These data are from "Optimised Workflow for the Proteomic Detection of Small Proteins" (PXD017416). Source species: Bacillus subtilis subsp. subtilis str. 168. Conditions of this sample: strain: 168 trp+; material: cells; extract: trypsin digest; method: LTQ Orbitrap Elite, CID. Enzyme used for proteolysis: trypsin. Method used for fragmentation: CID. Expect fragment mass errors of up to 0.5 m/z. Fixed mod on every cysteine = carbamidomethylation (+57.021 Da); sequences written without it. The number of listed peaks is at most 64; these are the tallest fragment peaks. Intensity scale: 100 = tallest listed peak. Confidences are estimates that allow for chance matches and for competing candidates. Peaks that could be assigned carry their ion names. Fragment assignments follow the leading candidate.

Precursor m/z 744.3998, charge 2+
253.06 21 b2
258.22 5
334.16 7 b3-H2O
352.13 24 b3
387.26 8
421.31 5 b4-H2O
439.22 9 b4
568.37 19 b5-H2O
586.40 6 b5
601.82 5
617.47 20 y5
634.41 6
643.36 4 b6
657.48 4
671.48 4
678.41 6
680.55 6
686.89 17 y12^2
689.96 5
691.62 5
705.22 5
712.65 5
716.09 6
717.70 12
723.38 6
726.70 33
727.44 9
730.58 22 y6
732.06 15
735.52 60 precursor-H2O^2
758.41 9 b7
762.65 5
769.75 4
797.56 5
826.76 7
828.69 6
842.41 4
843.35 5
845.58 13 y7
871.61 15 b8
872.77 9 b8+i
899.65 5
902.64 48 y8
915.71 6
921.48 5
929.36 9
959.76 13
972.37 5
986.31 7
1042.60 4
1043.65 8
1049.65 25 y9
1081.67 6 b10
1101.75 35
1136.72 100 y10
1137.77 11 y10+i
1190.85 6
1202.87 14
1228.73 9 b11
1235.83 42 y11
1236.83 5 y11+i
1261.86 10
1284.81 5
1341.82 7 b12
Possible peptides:
1. DHVSFGDLPLFLK: almost certain
Explained intensity: 62% | Cleavages seen: 11 of 12 | Protein's organism: Bacillus subtilis | Measured neutral mass: 1486.785 Da